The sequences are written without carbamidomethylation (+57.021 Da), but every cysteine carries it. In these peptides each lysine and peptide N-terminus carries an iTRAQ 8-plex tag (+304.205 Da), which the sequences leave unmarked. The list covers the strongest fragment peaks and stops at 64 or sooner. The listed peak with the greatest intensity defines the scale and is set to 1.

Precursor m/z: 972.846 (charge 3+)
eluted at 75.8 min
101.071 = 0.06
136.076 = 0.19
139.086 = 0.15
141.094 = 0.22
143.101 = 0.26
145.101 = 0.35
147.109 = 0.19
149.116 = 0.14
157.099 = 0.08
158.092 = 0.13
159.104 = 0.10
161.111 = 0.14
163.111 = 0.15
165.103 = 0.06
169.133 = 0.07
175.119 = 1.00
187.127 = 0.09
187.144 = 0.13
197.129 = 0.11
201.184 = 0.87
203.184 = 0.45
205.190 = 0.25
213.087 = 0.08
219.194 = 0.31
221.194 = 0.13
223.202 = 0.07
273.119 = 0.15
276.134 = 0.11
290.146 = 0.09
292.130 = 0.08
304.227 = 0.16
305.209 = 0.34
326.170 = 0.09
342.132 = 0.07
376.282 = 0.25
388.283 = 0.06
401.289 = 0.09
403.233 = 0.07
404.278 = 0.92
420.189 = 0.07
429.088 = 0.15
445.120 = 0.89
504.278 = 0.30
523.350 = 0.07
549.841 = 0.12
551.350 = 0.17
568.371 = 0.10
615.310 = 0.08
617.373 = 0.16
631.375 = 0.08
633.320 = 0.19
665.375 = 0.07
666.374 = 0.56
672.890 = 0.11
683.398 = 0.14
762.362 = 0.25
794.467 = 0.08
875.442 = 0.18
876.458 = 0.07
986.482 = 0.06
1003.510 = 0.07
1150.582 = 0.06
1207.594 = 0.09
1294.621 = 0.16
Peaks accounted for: y1 (175.119), y2 (290.146), y3 (403.233), y4 (504.278), y5 (633.320), y6 (762.362), y7 (875.442), y8 (1003.510), y9 (1150.582), y10 (1207.594), y11 (1294.621), b1 (404.278), b2 (551.350), b3 (666.374), b4++ (549.841), b5++ (631.375), y1-NH3 (158.092), y2-NH3 (273.119), y5-H2O (615.310), y8-NH3 (986.482), a1 (376.282), a2 (523.350), int FQ (276.134), int SGF (292.130), int SGFQ (420.189), imm Q (101.071), imm Y (136.076), tag ion (305.209), y7 13C (876.458)
Suggested sequence: VFDKYM[+15.9949]TISGFQIEETIDR (near certain, 99%)
Calculated mass: 2915.5200 Da; Matched intensity: 48%; Backbone bonds with an ion: 16 of 18; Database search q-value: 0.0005; Source protein: Annexin A5 (Anxa5, P14668); Precursor neutral mass: 2915.516 Da; Residues whose order the peaks leave open: M6-I8

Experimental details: Sample source (organism): Rattus rattus. Rat INS-1E insulinoma cells were treated with palmitate or thapsigargin over a time course (0, 4, 16, 24 h) in biological duplicate, each set labelled with iTRAQ 8-plex. The study maps the beta-cell proteome response to lipotoxicity and ER stress. Experimental condition: material: INS-1E insulinoma cells; strain: INS-1E. Proteolysis: trypsin. Spectra were recorded on LTQ Orbitrap Velos using HCD fragmentation.